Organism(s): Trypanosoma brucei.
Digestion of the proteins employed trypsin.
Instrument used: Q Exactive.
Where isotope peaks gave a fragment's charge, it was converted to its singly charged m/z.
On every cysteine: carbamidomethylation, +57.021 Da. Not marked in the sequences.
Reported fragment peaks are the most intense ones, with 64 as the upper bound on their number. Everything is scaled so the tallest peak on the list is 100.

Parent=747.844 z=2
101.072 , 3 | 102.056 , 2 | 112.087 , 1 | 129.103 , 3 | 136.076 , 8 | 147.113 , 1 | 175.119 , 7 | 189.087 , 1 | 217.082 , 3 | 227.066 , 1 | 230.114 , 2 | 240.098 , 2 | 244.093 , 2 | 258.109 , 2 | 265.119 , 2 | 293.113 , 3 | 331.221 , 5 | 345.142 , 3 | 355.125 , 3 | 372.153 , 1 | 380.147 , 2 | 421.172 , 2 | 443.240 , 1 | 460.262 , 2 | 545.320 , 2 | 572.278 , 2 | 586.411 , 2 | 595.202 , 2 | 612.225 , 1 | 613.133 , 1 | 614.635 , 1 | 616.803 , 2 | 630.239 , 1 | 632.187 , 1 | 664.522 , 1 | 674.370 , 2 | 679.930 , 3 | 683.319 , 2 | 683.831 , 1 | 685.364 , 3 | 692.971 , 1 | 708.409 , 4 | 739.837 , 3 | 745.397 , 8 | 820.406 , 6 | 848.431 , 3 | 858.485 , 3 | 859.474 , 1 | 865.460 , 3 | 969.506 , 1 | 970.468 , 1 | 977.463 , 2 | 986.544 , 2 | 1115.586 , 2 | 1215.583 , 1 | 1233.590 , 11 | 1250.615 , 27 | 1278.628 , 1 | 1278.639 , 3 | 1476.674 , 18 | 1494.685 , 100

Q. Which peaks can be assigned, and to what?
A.
ion	m/z
immonium Q	101.072
a1	102.056
immonium R-NH3	112.087
immonium Y	136.076
y1	175.119
a2	217.082
b2-H2O	227.066
y2	331.221
a3	345.142
b3-H2O	355.125
internal DQQ	372.153
internal QEY	421.172
y3-NH3	443.240
y3	460.262
y4-NH3	572.278
b5-H2O	612.225
y9-H2O^2+	616.803
b5	630.239
y10^2+	683.319
y5-NH3	685.364
y6-NH3	848.431
y6	865.460
y7-NH3	977.463
y9-NH3	1233.590
y9	1250.615
p	1494.685

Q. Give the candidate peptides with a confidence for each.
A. EDQQEYLEERR
Confidence: very high
Other candidates: none found

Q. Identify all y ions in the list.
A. y1, y2, y3, y6, y9 and y10.

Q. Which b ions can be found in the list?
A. b5.

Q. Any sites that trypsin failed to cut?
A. 1, located after R10.

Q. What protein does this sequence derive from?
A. Heat shock protein 83 (HSP83, P12861), residues 177 to 187.